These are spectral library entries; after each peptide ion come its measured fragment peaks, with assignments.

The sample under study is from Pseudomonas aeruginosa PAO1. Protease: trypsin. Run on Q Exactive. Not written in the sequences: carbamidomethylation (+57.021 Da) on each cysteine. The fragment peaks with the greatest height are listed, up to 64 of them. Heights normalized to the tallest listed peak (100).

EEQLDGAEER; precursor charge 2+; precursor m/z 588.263
175.119 32 y(1)
195.077 6
197.128 6
213.087 9
214.156 5
225.124 4
231.098 26 a(2)
241.082 47 b(2)-18
258.109 6 int. EQ
259.091 5 b(2)
304.161 39 y(2)
340.643 5
341.146 6
351.130 5
369.141 60 b(3)-18
387.151 20 b(3)
419.194 6
433.207 16 y(3)
450.216 6 y(8)-18(2+)
561.263 92 y(5)
676.288 100 y(6)
789.373 52 y(7)
900.408 17 y(8)-17
917.434 10 y(8)
Confidence in the match: 99%

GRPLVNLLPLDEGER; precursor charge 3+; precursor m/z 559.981
158.092 2 y(1)-17
175.119 11 y(1)
183.149 15 int. PL-28
197.102 3 b(2)-17
200.139 2 int. NL-28
211.143 7 int. PL
214.131 2 b(2)
228.133 2 int. NL
244.164 2
262.170 1 b(5)(2+)
310.679 2 b(6)-17(2+)
319.192 9 b(6)(2+)
326.172 5 int. PLD
327.208 1
344.154 2 y(3)-17
353.222 3
355.197 2
361.182 9 y(3)
361.735 3
367.222 2 b(7)-17(2+)
375.734 8 b(7)(2+)
408.198 12 y(7)(2+)
410.137 2
424.264 7 b(4)
432.278 4 b(8)(2+)
455.211 2 int. PLDE
472.214 3 y(4)-18
490.225 24 y(4)
495.338 2 a(5)
523.333 8 b(5)
540.321 2
588.226 2 y(5)-17
605.251 18 y(5)
609.383 3 a(6)
637.376 50 b(6)
641.279 1 int. PLDEGE
653.405 2
718.332 13 y(6)
722.465 30 a(7)
729.410 2
750.460 44 b(7)
797.374 3 y(7)-18
798.365 5 y(7)-17
815.387 100 y(7)
835.552 11 a(8)
863.542 12 b(8)
928.473 3 y(8)
Confidence in the match: 99%

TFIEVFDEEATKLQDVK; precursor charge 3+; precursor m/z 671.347
158.096 2
159.092 3
173.128 2
175.119 8
176.108 2
177.101 4
183.113 2
185.128 2
185.165 3
187.144 4
201.123 13 int. EV-28
215.139 14 int. IE-28
219.149 3
221.128 100 a(2)
229.118 9 int. EV
231.096 3 int. EE-28
233.165 4
242.150 3 int. LQ
243.109 4
243.133 32 int. IE
245.075 3 int. DE
246.181 22 y(2)
249.123 51 b(2)
259.092 2 int. EE
263.103 4 int. FD
284.124 2
342.203 3 int. IEV
361.207 3 y(3)
365.185 2
390.174 3
411.228 2
441.212 2
451.766 3 y(8)(2+)
475.233 3
480.797 3
489.270 3 y(4)
580.807 3 y(10)(2+)
581.315 3
602.354 9 y(5)
606.334 3
613.366 4
638.829 3
677.359 4
711.854 10 y(12)(2+)
730.437 5 y(6)
742.402 3
756.440 3
761.392 11 y(13)(2+)
784.912 3
826.413 4 b(14)(2+)
831.499 5 y(7)
882.454 5 y(15)(2+)
902.530 8 y(8)
903.520 3
915.423 3
1031.577 5 y(9)
1177.530 4
1275.638 10 y(11)
1276.646 10 y(11) M+1
1422.703 5 y(12)
Confidence in the match: 99%

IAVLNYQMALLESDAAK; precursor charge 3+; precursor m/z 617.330
166.118 3
175.119 4
185.128 7 b(2)
218.149 6 y(2)
410.853 5
491.245 7 y(5)
495.906 8
511.325 13 b(5)
513.915 100
598.969 7
620.282 27 y(6)
733.370 21 y(7)
846.463 7 y(8)
917.492 7 y(9)
Confidence in the match: 99%